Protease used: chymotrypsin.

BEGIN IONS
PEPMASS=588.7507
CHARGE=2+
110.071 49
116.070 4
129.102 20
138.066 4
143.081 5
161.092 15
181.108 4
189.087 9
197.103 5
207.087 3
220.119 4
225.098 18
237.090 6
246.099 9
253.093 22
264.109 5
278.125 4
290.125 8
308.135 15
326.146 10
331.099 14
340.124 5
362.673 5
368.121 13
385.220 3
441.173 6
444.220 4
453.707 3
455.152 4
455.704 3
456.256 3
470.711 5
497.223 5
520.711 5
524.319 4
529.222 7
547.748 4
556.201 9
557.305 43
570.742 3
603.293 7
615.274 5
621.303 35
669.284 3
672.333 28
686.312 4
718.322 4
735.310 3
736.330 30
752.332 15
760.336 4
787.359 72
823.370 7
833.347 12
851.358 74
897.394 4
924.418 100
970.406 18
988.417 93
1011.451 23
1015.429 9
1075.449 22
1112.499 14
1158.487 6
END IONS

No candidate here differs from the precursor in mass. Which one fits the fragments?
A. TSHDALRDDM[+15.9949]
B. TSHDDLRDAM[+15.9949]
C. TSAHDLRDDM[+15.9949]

Choice B (TSHDDLRDAM[+15.9949]).

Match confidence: secure
Annotation: 924.418 is y8-CH4SO, 988.417 is y8, 851.358 is y7, 787.359 is y7-CH4SO, 110.071 is immonium H, 557.305 is y5-CH4SO, 621.303 is y5, 736.330 is y6, 672.333 is y6-CH4SO, 1011.451 is b9, 1075.449 is y9, 253.093 is internal-HD, 970.406 is y8-H2O, 225.098 is internal-SH, 308.135 is b3-H2O, 161.092 is a2, 368.121 is internal-HDD, 833.347 is y7-H2O, 326.146 is b3, 556.201 is b5, 189.087 is b2, 529.222 is y9-H2O^2, 603.293 is y5-H2O, 237.090 is y2, 441.173 is b4, 197.103 is internal-SH-CO, 470.711 is b8^2, 340.124 is internal-SHD, 497.223 is b9-H2O^2, 444.220 is y4-CH4SO, 718.322 is y6-H2O, 455.152 is internal-SHDD, 207.087 is internal-SH-H2O, 456.256 is internal-LRDA, 385.220 is internal-DLR, 669.284 is b6